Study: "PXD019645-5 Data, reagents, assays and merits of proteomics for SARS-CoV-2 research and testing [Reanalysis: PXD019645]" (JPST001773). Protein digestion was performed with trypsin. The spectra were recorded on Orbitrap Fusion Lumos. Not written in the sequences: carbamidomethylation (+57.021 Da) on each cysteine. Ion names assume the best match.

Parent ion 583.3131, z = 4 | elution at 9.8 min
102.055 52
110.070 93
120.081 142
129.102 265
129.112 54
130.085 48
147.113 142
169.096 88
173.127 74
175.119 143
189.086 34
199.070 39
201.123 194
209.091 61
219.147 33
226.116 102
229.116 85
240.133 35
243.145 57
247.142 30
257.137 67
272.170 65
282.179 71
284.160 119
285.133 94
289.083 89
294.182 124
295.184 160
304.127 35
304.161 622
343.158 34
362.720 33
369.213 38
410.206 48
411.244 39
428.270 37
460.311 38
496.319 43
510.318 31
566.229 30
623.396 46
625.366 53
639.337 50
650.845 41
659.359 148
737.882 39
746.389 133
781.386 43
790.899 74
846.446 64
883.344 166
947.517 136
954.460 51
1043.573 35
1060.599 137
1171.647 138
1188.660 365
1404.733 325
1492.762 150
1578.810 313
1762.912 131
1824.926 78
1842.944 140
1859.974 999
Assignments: 175.119 -> y1 | 272.170 -> y2 | 428.270 -> y3 | 947.517 -> y7 | 1060.599 -> y8 | 1188.660 -> y9 | 659.359 -> y10++ | 1404.733 -> y11 | 746.389 -> y12++ | 1578.810 -> y13 | 846.446 -> y14++ | 1762.912 -> y15 | 1859.974 -> y16 | 229.116 -> b2 | 343.158 -> b3 | 639.337 -> b6 | 411.244 -> y3-NH3 | 510.318 -> y4-NH3 | 623.396 -> y5-NH3 | 1043.573 -> y8-NH3 | 1171.647 -> y9-NH3 | 650.845 -> y10-NH3++ | 737.882 -> y12-NH3++ | 781.386 -> y13-NH3++ | 1842.944 -> y16-NH3 | 201.123 -> a2 | 169.096 -> internal-PA | 243.145 -> internal-NK | 282.179 -> internal-PAL | 369.213 -> internal-PALS | 102.055 -> immonium E | 120.081 -> immonium F | 129.112 -> immonium R
Rank 1: VENKPALSSSEQLCFLVRPR - 99%
Intensity explained: 59%
Bonds covered: 15 of 19
Observed mass: 2329.223 Da